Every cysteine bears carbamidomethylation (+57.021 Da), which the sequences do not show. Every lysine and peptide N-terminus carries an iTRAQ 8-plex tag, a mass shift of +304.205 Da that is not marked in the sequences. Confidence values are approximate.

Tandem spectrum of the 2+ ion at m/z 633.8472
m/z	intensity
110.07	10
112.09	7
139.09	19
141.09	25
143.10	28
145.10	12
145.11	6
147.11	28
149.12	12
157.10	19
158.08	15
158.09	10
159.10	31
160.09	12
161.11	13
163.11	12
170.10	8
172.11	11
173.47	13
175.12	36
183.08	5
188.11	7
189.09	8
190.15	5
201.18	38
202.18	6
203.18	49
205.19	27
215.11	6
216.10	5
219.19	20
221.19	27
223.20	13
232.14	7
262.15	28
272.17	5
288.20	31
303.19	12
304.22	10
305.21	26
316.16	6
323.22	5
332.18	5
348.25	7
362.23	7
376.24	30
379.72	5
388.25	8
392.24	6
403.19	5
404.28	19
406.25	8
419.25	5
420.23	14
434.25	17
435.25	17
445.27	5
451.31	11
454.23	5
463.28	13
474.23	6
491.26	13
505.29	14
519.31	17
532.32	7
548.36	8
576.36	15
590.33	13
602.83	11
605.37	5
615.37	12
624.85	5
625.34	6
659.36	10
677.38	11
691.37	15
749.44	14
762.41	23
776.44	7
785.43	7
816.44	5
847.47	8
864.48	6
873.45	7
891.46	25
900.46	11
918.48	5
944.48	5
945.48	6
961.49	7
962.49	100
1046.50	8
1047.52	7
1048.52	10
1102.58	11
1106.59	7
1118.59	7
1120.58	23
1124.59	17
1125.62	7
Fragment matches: 175.12 -> y1 +R, 232.14 -> y2 +G, 420.23 -> y4 +ST, 491.26 -> y5 +A, 590.33 -> y6 +V, 691.37 -> y7 +T, 762.41 -> y8 +A, 891.46 -> y9 +E, 376.24 -> b1 +A, 505.29 -> b2 +E, 677.38 -> b4 +AT, 776.44 -> b5 +V, 847.47 -> b6 +A, 158.09 -> y1-NH3, 215.11 -> y2-NH3, 316.16 -> y3-NH3, 403.19 -> y4-NH3, 474.23 -> y5-NH3, 873.45 -> y9-H2O, 659.36 -> b4-H2O, 348.25 -> a1, 624.85 -> precursor-H2O^2, 625.34 -> precursor-NH3^2, 112.09 -> R-NH3 immonium
Possible sequences:
1. AEATVASTGR (confident)
Formula: C45[13C]7H91N16[15N]O19; Error: -6.6 ppm; Explained intensity: 21%; Cleavages seen: 8 of 9; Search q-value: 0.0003

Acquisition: Species of origin: Sus scrofa domesticus. Muscle lysed in SDS/urea buffer with PMSF, reduced with TCEP, alkylated with iodoacetamide, trypsin digested, iTRAQ 8-plex labelled, pooled and fractionated; nano-LC-MS/MS on an Orbitrap instrument. Recorded for this sample: run type: fraction series; strain: Duroc x Landrace x Large White crossbred; material: longissimus dorsi skeletal muscle; multiplexed diets: control (1.31% lysine), lysine deficiency (0.83% lysine), lysine rescue, pooled reference; fraction: 8. Protease: trypsin. Measured on Orbitrap Fusion (HCD).